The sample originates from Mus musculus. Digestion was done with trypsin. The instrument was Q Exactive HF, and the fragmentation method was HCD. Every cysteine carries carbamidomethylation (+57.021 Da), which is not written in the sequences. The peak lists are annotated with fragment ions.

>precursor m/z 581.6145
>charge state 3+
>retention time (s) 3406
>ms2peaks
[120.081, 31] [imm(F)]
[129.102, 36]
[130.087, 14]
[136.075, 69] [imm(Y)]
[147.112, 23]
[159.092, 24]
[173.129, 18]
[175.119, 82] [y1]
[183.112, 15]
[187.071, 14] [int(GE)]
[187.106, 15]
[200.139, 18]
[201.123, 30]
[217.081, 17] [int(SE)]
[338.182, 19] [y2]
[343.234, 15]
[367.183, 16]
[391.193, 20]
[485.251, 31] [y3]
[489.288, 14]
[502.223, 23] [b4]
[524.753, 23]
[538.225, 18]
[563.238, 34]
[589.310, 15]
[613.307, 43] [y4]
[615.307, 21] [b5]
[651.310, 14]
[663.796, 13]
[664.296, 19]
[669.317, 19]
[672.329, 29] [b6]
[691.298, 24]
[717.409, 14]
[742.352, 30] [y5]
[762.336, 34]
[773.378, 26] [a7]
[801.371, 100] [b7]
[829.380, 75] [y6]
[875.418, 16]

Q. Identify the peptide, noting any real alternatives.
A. SREELGELSEQFYR - confident
Another precursor seems to contribute: VTIANADLALAQGDTDR (3+, m/z 581.97): b2 201.123, y3 391.193, y5 563.238, y6 691.298, y7 762.336, y8 875.418